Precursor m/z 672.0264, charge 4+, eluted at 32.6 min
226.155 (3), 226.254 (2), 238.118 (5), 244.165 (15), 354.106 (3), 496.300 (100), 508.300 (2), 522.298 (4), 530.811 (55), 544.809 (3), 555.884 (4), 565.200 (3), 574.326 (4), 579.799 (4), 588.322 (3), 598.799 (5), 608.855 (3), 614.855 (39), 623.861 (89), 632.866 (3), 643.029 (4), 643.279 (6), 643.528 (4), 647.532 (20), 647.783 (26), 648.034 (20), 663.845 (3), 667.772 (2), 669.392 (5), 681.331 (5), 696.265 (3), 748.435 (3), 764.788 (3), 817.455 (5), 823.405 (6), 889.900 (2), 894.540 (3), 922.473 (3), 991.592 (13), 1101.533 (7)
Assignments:
| m/z | ion |
|---|---|
| 647.783 | p-H3PO4++++ iso1 |
| 648.034 | p-H3PO4++++ iso2 |
| 647.532 | p-H3PO4++++ |
| 823.405 | y8+ |
| 681.331 | y6+ |
| 598.799 | y11++ |
| 696.265 | b13-H3PO4++ |
| 764.788 | b14-H3PO4++ |
| 922.473 | y9+ |
| 565.200 | b5-H3PO4+ |
| 667.772 | p-NH3++++ |
| 889.900 | y17++ |
First choice: S(+79.97)HEDNPFGGHTDDHHVAAPADHNK (90%)
Mods: phosphorylation on S1; Elemental formula: C109H154N37O42P; Monoisotopic mass: 2684.0790 Da; Error: -0.9 ppm; Explained intensity: 20%; Bond coverage: 5 of 23; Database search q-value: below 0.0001; Residues the ladder does not order: S1-F7, G8-D13, P19-K24

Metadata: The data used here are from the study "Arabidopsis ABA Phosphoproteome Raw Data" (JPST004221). Sample organism: Arabidopsis thaliana. Conditions of this sample: strain: Col-0; genotype: wild type; material: root; treatment: abscisic acid (ABA); dose: 50 µM; time: 0 min; extract: phosphopeptide enrichment (HAMMOC). Digest: trypsin. The instrument was Q Exactive, and the fragmentation method was HCD.